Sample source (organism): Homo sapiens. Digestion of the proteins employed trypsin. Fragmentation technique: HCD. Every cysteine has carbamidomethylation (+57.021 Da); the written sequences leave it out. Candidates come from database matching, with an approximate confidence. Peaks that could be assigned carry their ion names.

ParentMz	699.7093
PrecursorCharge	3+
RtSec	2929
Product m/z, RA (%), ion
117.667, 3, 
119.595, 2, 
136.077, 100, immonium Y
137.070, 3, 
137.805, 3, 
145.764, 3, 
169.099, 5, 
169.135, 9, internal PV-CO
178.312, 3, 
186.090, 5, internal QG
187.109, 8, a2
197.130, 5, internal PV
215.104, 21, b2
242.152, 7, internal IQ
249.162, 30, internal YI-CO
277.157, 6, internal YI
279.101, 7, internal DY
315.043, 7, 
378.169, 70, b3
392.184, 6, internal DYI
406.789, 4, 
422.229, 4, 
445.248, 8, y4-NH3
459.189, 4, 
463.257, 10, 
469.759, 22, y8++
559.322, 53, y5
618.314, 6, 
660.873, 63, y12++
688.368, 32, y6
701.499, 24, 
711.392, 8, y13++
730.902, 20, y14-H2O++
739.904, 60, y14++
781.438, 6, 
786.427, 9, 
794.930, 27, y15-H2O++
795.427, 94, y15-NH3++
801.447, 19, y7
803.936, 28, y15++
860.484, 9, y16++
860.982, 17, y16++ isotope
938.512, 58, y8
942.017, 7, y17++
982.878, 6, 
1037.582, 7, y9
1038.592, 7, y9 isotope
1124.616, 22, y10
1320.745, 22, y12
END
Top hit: VDYIQGTPVSVHLQ[Deamidated]PSLSR [very strong]
Modified residues: deamidation on Q14
Precursor error: +7.6 ppm
Explained intensity: 89%
Protein: Semaphorin-6D (SEMA6D, Q8NFY4)
Residues: 1009-1027
Organism: Homo sapiens